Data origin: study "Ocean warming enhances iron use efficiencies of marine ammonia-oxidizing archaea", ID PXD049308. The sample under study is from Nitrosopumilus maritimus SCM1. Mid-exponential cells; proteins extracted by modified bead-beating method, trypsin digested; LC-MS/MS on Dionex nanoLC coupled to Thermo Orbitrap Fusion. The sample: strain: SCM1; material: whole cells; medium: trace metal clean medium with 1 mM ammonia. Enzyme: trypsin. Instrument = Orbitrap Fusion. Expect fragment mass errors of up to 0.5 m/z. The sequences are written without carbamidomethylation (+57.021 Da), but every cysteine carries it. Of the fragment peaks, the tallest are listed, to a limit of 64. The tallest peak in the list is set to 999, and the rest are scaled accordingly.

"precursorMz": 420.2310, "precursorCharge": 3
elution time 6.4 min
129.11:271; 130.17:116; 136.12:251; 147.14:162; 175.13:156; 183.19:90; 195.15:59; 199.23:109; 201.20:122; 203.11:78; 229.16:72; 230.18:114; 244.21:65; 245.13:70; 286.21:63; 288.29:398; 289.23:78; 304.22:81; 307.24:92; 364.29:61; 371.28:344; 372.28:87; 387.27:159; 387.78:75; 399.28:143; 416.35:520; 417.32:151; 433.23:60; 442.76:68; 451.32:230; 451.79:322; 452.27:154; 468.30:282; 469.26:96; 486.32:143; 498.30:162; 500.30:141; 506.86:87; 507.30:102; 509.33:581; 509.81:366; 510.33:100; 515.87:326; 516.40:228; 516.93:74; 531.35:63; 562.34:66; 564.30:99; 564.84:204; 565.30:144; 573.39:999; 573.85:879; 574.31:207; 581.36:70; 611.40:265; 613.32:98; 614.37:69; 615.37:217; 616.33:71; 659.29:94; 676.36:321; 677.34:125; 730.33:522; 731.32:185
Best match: IDEVRDDLRK
ID confidence: almost certain, 99%
Competing matches: none
Modifications: none | Formula: C52H91N17O19 | Monoisotopic mass: 1257.6677 Da | Bonds covered: 7 of 9 | Source protein: Chemotaxis protein (Nmar_0445, A9A5E2) | Protein positions: 165-174 | Protein's organism: Nitrosopumilus maritimus | Measured neutral mass: 1257.671 Da | Residues the ladder does not order: V4-R5, L8-R9
Peaks accounted for:
y1-H2O 129.11
y1 147.14
a2 201.20
b2 229.16
y2-NH3 286.21
b5^2+ 307.24
y3-NH3 399.28
y3 416.35
y3 iso1 417.32
y7^2+ 451.32
y8^2+ 515.87
y4 531.35
y9^2+ 573.39
b5 613.32